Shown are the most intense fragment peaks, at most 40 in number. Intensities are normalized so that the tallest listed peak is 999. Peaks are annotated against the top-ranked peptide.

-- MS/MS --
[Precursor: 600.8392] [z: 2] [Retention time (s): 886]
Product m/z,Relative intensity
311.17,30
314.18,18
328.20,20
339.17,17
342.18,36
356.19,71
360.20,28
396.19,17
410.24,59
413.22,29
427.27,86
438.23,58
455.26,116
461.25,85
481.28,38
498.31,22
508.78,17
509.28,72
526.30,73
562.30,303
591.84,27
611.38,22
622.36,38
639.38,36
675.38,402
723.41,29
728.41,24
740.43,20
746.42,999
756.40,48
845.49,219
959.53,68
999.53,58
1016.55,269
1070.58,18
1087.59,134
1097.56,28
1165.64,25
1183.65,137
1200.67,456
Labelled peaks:
mz,ion
360.20,y3 +GQR
461.25,y4 +T
562.30,y5 +T
675.38,y6 +L
746.42,y7 +A
845.49,y8 +V
959.53,y9 +N
1016.55,y10 +G
508.78,y10^2+
1087.59,y11 +A
356.19,b4
455.26,b5 +V
526.30,b6 +A
639.38,b7 +L
740.43,b8 +T
728.41,y7-18
999.53,y10-17
339.17,b4-17
438.23,b5-17
509.28,b6-17
622.36,b7-17
723.41,b8-17
328.20,a4
427.27,a5
498.31,a6
591.84,p-18^2+
1200.67,p
342.18,internal-AGNV
Matches:
1. LAGNVALTTGQR 0.99
Mods: none
Elemental formula: C50H89N17O17
Calculated mass: 1199.6622 Da
Mass error: +1.3 ppm
Backbone bonds with an ion: 9 of 11
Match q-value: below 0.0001
Organism: Phytophthora nicotianae
Order not shown by the fragments: G10-R12

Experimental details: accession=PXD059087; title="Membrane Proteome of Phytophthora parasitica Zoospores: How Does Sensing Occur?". The sample originates from Phytophthora nicotianae. Experimental condition: material: zoospore flagella membrane fraction; time: zoospore stage; medium: V8 liquid medium, then 2% water agar for 7 days, zoospores released in water; extract: membrane-enriched (Mem-PER), SDS-PAGE gel band in-gel tryptic digest. The protein sample was treated with trypsin for digestion. The mass spectrometer was timsTOF Pro.